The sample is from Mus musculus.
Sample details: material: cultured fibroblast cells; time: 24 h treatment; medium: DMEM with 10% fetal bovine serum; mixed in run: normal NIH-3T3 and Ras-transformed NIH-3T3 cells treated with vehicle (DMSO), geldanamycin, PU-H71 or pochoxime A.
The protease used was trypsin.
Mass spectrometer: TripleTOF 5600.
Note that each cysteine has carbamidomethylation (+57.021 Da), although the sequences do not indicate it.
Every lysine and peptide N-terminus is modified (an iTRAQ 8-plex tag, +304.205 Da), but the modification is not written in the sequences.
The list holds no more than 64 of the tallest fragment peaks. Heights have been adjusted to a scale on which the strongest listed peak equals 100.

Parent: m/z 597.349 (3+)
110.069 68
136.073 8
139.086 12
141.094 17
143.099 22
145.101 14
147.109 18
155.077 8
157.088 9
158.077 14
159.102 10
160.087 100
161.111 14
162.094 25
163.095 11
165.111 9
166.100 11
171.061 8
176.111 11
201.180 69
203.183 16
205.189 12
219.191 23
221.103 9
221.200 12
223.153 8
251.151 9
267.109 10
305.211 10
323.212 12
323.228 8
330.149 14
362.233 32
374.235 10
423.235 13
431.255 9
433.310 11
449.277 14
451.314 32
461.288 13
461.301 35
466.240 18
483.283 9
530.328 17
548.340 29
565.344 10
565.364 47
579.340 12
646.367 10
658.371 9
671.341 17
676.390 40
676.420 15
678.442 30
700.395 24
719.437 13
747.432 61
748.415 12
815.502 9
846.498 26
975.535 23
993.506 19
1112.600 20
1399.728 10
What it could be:
1. GVSQAVEHINK: 99%
Mods: only the fixed ones; Chemical formula: C64[13C]14H132N22[15N]2O23; Calculated monoisotopic mass: 1789.0308 Da; Bond coverage: 10 of 10; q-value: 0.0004; Observed mass: 1789.025 Da
Assigned peaks: 110.069 is immonium H; 305.211 is cleaved tag; 362.233 is b1; 433.310 is a2; 451.314 is y1; 461.301 is b2; 530.328 is b3-H2O; 548.340 is b3; 565.364 is y2; 676.390 is b4; 678.442 is y3; 719.437 is a5; 747.432 is b5; 815.502 is y4; 846.498 is b6; 975.535 is b7; 1112.600 is b8